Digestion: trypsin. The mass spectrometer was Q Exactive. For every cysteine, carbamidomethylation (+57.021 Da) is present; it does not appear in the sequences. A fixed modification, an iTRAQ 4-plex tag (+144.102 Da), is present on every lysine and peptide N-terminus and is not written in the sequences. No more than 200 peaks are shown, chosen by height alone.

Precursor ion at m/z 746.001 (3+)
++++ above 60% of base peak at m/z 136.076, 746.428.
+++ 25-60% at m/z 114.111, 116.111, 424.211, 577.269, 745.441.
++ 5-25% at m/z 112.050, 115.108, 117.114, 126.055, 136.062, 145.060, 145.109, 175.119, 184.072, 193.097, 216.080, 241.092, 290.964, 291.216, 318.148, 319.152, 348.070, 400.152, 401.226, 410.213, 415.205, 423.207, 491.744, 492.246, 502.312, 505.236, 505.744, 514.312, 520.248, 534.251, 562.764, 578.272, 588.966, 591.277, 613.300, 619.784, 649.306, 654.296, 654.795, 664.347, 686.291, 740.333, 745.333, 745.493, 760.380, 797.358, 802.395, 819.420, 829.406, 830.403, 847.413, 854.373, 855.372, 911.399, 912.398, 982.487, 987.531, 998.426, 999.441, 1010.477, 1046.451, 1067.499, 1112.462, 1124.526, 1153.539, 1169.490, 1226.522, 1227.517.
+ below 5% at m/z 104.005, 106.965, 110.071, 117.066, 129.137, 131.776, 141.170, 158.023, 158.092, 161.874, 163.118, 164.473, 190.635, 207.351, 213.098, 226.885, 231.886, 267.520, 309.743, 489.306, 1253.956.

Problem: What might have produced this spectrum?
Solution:
- GSRGGSGGSYGGGGSGGGYGGGSGSR 0.99

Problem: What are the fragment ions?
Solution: y1 = 175.12, y6 = 520.25, y7 = 577.27, y8 = 740.33, y9 = 797.36, y10 = 854.37, y11 = 911.40, y12 = 998.43, y14 = 1112.46, y15 = 1169.49, y16 = 1226.52, b8 = 760.38, b9 = 847.41, b9^2+ = 424.21, b10 = 1010.48, b10^2+ = 505.74, b11 = 1067.50, b11^2+ = 534.25, b12 = 1124.53, b12^2+ = 562.76, b13^2+ = 591.28, b14^2+ = 619.78, y1-NH3 = 158.09, y17-H2O^2+ = 686.29, b9-H2O = 829.41, b9-H2O^2+ = 415.21, b15-H2O^2+ = 654.30, a9 = 819.42, a10 = 982.49, GS-CO internal = 117.07, GS internal = 145.06, immonium Y = 136.08, whole tag = 145.11, reporter ion = 114.11, reporter ion = 115.11, reporter ion = 116.11, reporter ion = 117.11, y7 M+1 = 578.27, b15-H2O^2+ M+1 = 654.80, b9-H2O M+1 = 830.40, y10 M+1 = 855.37, y11 M+1 = 912.40, y16 M+1 = 1227.52

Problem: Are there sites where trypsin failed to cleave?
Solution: The chain stayed uncut after R3, which makes 1.